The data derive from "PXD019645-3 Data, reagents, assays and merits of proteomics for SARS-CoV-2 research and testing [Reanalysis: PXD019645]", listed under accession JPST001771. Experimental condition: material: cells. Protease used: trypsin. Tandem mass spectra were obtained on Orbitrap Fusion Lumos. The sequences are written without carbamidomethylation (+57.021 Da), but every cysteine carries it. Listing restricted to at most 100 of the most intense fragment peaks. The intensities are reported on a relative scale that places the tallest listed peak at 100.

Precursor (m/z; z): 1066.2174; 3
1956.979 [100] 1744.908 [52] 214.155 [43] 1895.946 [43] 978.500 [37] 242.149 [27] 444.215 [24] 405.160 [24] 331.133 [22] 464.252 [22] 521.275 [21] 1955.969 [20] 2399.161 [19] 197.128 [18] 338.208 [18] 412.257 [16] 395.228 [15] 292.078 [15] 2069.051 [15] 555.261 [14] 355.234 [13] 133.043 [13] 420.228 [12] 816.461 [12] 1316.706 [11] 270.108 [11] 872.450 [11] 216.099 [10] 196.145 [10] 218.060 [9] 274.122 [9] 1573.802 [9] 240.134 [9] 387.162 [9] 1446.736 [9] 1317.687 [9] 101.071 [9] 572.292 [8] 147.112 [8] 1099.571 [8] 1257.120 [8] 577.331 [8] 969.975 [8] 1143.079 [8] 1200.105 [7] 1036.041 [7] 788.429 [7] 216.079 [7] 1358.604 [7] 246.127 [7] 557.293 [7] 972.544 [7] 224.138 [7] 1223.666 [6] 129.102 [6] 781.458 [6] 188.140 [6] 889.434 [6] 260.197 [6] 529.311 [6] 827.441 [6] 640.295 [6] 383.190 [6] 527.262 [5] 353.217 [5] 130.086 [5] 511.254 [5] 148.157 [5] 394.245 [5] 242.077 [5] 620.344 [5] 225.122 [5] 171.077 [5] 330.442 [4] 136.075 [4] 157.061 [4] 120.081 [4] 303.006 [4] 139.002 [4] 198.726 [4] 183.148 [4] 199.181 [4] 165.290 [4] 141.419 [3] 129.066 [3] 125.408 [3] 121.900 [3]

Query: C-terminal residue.
Lysine, i.e. K.

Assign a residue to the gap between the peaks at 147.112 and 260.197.
Measured gap 113.085 versus residue mass 113.084: a match to leucine or isoleucine (L/I).

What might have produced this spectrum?
QLLGCLIDSGALPDGLQESQERPVVTCLK
Match confidence: confident

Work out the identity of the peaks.
147.112 = y_1, 260.197 = y_2, 420.228 = y_3, 521.275 = y_4, 620.344 = y_5, 816.461 = y_7, 1316.706 = y_11, 1573.802 = y_13, 872.450 = y_15 2+, 1955.969 = y_17, 978.500 = y_17 2+, 2069.051 = y_18, 2399.161 = y_22, 1200.105 = y_22 2+, 242.149 = b_2, 355.234 = b_3, 412.257 = b_4, 572.292 = b_5, 129.102 = y_1-H2O, 130.086 = y_1-NH3, 969.975 = y_17-NH3 2+, 224.138 = b_2-H2O, 225.122 = b_2-NH3, 338.208 = b_3-NH3, 394.245 = b_4-H2O, 395.228 = b_4-NH3, 555.261 = b_5-NH3, 1223.666 = b_12-H2O, 101.071 = a_1, 214.155 = a_2, 216.099 = internal SGA, 270.108 = internal PDG, 383.190 = internal LPDG, 511.254 = internal PDGLQ, 640.295 = internal PDGLQE, 133.043 = immonium C(cam)

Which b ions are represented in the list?
b2, b3, b4 and b5.

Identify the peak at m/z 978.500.
The signal at m/z 978.500 is annotated y_17 2+: the last 17 residues (PDGLQESQERPVVTCLK), charge 2+.

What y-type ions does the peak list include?
y1, y2, y3, y4, y5, y7, y11, y13, y15, y17, y18 and y22.

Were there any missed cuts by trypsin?
None were missed.